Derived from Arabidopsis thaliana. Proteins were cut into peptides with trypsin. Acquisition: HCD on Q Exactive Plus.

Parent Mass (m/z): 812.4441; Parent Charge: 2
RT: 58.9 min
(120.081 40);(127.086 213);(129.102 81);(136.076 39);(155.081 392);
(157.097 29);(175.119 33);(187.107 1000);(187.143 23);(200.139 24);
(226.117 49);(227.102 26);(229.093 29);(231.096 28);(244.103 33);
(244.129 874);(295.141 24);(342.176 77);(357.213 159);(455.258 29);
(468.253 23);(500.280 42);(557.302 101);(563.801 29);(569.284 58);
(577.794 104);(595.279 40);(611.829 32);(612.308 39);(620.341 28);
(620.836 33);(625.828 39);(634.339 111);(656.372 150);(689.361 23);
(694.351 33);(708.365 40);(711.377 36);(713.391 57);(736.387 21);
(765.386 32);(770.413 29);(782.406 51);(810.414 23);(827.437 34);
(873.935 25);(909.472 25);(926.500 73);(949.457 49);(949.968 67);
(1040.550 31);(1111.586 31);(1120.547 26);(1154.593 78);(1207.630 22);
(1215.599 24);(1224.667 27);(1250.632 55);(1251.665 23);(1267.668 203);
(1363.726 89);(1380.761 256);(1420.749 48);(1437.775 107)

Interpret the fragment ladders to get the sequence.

The precursor is at m/z 812.4441, its charge is 2+, and its neutral mass is 1622.874 Da.

b series, N-terminal residue first, counted from a proton (1.007):
b(n) 157.097: +156.090 = maybe R, or G + V; order not shown
b(n) 244.129: +87.032 = S
b(n) 557.302: +313.173 = a gap, left open
b(n) 656.372: +99.070 = V
b(n) 713.391: +57.019 = G
b(n) 827.437: +114.046 = N
b(n) 926.500: +99.063 = V
b(n) 1040.550: +114.050 = N
b(n) 1154.593: +114.043 = N
b(n) 1267.668: +113.075 = L/I
b(n) 1380.761: +113.093 = L/I
b(n) 1437.775: +57.014 = G
Step from the final b ion to the whole peptide (MH+ - H2O): 168.10 = maybe A + P; order not shown

From these steps alone: (156.090 Da)S(313.173 Da)VGNVNNLLG(168.10 Da). I and L are not distinguished.

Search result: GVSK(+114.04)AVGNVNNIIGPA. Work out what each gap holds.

GV weighs 156.090, for the gap of 156.090.
K(+114.04)A weighs 313.175, for the gap of 313.173.
PA weighs 168.090, for the gap of 168.10.
Whole peptide: calculated 1622.874 Da, measured 1622.874.

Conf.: 0.99
Marked peaks:
- y2, 187.11
- y4, 357.21
- b2, 157.10
- b3, 244.13
- b5, 557.30
- b6, 656.37
- b7, 713.39
- b8, 827.44
- b9, 926.50
- b10, 1040.55
- b11, 1154.59
- b11^2, 577.79
- b12, 1267.67
- b12^2, 634.34
- b13, 1380.76
- b14, 1437.78
- b3-H2O, 226.12
- b4-H2O, 468.25
- b8-NH3, 810.41
- b9-NH3, 909.47
- b11-NH3^2, 569.28
- b12-NH3, 1250.63
- b12-NH3^2, 625.83
- b13-NH3, 1363.73
- b14-NH3, 1420.75
- a2, 129.10
- internal-GP-CO, 127.09
- internal-GP, 155.08
- internal-NN, 229.09
- internal-NNI, 342.18
- internal-NNII, 455.26
- internal-VSK(+114.04)A, 500.28